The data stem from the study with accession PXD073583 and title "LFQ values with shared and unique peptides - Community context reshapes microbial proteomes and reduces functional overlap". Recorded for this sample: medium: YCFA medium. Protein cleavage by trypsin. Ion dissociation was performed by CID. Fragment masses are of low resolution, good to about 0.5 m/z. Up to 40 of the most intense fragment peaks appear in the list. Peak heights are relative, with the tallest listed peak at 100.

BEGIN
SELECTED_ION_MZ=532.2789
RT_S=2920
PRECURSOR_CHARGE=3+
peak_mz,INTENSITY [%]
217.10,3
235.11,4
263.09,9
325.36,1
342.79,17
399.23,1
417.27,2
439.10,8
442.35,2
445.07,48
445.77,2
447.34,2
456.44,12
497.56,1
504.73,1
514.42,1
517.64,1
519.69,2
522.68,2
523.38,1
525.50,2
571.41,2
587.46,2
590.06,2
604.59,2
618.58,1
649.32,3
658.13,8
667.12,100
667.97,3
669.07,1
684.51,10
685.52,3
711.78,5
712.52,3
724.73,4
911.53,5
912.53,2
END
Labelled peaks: 235.11: a2, 263.09: b2, 342.79: y6²⁺, 417.27: y3, 445.07: y12³⁺, 447.34: b8-H2O²⁺, 456.44: b8²⁺, 658.13: y12-H2O²⁺, 667.12: y12²⁺, 684.51: y6, 685.52: y6 iso1, 724.73: y13²⁺, 911.53: b8, 912.53: b8 iso1
Candidate sequences:
  FDPIEHTAPGIIER 99%
PTMs: none
Theoretical neutral mass: 1593.8151 Da
Precursor error: -0.1 ppm
Explained intensity: 81%
Bond coverage: 4 of 13
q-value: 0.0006
Source protein: ATP synthase subunit alpha (atpA, A0A1M6BYB3)
Position in protein: 126-139
Taxon: Butyrivibrio fibrisolvens
Measured neutral mass: 1593.815 Da
Stretches of unproven order: P3-A8, P9-I11, I12-R14